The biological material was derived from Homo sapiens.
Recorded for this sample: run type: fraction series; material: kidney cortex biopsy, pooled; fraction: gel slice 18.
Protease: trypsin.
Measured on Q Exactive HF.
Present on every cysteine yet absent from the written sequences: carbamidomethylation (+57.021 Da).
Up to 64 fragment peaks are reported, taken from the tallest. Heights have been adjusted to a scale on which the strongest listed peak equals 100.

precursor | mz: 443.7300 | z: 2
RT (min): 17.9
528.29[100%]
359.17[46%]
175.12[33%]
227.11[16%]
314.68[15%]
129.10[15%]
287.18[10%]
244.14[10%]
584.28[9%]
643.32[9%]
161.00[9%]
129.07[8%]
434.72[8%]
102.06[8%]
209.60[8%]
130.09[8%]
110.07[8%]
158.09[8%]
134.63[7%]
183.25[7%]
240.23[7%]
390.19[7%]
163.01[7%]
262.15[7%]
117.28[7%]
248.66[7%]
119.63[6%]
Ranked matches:
  SRDPAGAGR - 98%
Mods: none | Calculated mass: 885.4417 Da | Precursor error: +4.2 ppm | Bond coverage: 4 of 8 | Protein match: Enoyl-CoA hydratase domain-containing protein 3, mitochondrial (ECHDC3, Q96DC8) | Protein positions: 32-40 | Termini: one end was not made by the enzyme | Order taken from the database: S1-R2, P4-G6, A7-G8
Identified fragments:
| m/z | ion |
|---|---|
| 129.07 | int. AG |
| 158.09 | y(1)-NH3 |
| 175.12 | y(1) |
| 227.11 | b(2)-NH3 |
| 244.14 | b(2) |
| 359.17 | b(3) |
| 528.29 | y(6) |
| 584.28 | b(6) |